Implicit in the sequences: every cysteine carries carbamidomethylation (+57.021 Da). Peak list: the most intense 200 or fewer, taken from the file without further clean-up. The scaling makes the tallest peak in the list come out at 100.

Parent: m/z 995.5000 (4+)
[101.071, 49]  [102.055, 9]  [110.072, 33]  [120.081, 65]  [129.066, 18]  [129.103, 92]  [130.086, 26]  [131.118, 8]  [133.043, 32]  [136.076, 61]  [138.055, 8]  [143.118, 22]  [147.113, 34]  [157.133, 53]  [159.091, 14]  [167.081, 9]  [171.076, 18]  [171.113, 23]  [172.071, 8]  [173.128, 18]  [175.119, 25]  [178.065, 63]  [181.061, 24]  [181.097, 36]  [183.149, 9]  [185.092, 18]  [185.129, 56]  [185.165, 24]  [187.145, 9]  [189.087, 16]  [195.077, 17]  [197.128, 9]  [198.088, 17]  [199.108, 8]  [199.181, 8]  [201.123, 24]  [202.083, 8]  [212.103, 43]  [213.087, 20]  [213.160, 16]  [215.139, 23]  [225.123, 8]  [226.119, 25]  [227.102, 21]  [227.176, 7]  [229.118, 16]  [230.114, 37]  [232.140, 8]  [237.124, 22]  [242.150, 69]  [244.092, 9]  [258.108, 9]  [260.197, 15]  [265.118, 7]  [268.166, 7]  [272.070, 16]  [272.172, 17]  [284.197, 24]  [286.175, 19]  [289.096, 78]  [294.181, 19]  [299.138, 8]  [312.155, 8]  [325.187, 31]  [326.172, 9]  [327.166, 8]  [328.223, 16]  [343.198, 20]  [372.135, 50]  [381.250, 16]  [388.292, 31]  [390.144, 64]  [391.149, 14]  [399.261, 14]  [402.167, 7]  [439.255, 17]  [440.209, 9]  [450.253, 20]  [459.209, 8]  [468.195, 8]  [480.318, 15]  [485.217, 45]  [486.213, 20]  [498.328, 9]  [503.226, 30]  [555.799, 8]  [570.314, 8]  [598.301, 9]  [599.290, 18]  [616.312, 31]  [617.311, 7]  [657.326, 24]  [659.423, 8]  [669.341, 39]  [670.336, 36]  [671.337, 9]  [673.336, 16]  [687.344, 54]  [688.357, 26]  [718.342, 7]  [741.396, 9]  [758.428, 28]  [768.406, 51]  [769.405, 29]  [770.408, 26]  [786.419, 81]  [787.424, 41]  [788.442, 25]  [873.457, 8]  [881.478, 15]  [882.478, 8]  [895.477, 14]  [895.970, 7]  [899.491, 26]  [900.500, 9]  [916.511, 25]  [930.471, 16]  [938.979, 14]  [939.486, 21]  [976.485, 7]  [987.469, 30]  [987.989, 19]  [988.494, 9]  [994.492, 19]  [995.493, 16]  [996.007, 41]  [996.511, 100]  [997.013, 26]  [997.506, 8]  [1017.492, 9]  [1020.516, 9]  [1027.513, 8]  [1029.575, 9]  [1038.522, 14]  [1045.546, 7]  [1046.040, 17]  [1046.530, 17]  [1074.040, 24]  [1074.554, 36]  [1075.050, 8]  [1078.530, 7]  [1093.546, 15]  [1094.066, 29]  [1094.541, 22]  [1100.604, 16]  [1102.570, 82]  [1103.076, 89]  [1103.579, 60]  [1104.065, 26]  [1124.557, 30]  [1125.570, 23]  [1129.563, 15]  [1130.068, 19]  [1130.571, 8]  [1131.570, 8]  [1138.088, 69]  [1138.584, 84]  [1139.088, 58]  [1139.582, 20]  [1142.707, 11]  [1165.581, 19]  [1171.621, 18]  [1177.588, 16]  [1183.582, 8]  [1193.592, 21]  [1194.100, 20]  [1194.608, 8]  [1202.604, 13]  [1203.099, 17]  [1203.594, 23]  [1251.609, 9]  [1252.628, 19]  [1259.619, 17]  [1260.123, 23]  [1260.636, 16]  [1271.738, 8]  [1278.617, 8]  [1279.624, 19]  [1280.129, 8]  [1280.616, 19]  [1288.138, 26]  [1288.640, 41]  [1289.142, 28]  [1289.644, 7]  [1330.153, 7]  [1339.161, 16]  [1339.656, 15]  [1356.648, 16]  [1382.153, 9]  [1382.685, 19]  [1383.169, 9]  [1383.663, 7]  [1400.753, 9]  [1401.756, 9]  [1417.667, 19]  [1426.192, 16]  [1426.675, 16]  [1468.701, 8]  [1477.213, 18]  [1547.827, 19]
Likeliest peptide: CQTLLAVLQTSSTGN[+0.9840]EAGGVNSNQFEELLQERDKLK
How sure: tentative
Competing matches: CQTLLAVLQTSSTGNEAGGVNSNQ[+0.9840]FEELLQERDKLK - speculative; CQTLLAVLQTSSTGNEAGGVNSN[+0.9840]QFEELLQERDKLK - speculative; CQTLLAVLQ[+0.9840]TSSTGNEAGGVNSNQFEELLQERDKLK - speculative
Too few site-determining ions to place the modification firmly.
Source protein: Thyroid receptor-interacting protein 11 (TRIP11, Q15643)
Peak assignments, taking the likeliest candidate: {"101.071": "imm(Q)", "102.055": "imm(E)", "120.081": "imm(F)", "129.066": "internal AG", "129.103": "y1-H2O+", "130.086": "y1-NH3+", "133.043": "a1+", "143.118": "internal AV-CO", "147.113": "y1+", "157.133": "internal LA-CO", "171.076": "internal TS-H2O", "171.113": "internal AV", "185.129": "internal LA", "185.165": "internal VL-CO", "187.145": "internal TL-CO", "189.087": "internal TS", "197.128": "internal TL-H2O", "199.181": "internal LL-CO", "202.083": "internal NS", "212.103": "internal QT-H2O", "213.160": "internal VL", "215.139": "internal TL", "227.176": "internal LL", "230.114": "internal QT", "242.150": "internal LQ", "258.108": "internal QE", "260.197": "y2+", "272.070": "b2-NH3+", "284.197": "internal LAV", "289.096": "b2+", "325.187": "internal QTL-H2O", "328.223": "internal TLL", "343.198": "internal QTL", "372.135": "b3-H2O+", "388.292": "y3+", "390.144": "b3+", "391.149": "b3+ isotope", "399.261": "internal TLLA", "450.253": "y7-NH3++", "485.217": "b4-H2O+", "503.226": "b4+", "598.301": "b5-H2O+", "599.290": "b5-NH3+", "616.312": "b5+", "617.311": "b5+ isotope", "659.423": "y5+", "669.341": "b6-H2O+", "687.344": "b6+", "758.428": "a7+", "768.406": "b7-H2O+", "769.405": "b7-H2O+ isotope", "770.408": "b7-H2O+ 2nd isotope", "786.419": "b7+", "787.424": "b7+ isotope", "881.478": "b8-H2O+", "882.478": "b8-H2O+ isotope", "895.477": "y14++", "899.491": "b8+", "900.500": "b8+ isotope", "916.511": "y7+", "930.471": "y15-NH3++", "938.979": "y15++", "939.486": "y15++ isotope", "995.493": "parent++++", "1027.513": "y28+++", "1045.546": "y17++", "1046.040": "y17++ isotope", "1074.040": "y18++", "1093.546": "y19-H2O++", "1094.066": "y19-NH3++", "1102.570": "y19++", "1103.076": "y19++ isotope", "1103.579": "y19++ 2nd isotope", "1129.563": "y20-NH3++", "1130.068": "y20-NH3++ isotope", "1130.571": "y20-NH3++ 2nd isotope", "1138.088": "y20++", "1138.584": "y20++ isotope", "1139.088": "y20++ 2nd isotope", "1139.582": "y20++ 3rd isotope", "1142.707": "y9+", "1193.592": "y21-H2O++", "1194.100": "y21-H2O++ isotope", "1194.608": "y21-H2O++ 2nd isotope", "1202.604": "y21++", "1203.099": "y21++ isotope", "1203.594": "y21++ 2nd isotope", "1251.609": "y22-NH3++", "1271.738": "y10+", "1279.624": "y23-H2O++", "1280.129": "y23-H2O++ isotope", "1330.153": "y24-H2O++", "1339.161": "y24++", "1339.656": "y24++ isotope", "1382.685": "y25++", "1400.753": "y11+", "1401.756": "y11+ isotope", "1417.667": "y26-NH3++", "1426.192": "y26++", "1547.827": "y12+"}

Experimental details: Derived from Homo sapiens. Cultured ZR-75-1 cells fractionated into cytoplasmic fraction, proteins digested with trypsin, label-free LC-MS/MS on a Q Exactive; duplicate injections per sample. Experimental condition: strain: ZR-75-1; material: cultured breast cancer cells; health: breast carcinoma cell line; method: label-free LC-MS/MS, Q Exactive. Enzyme used for proteolysis: trypsin. Note that fragmentation was by HCD.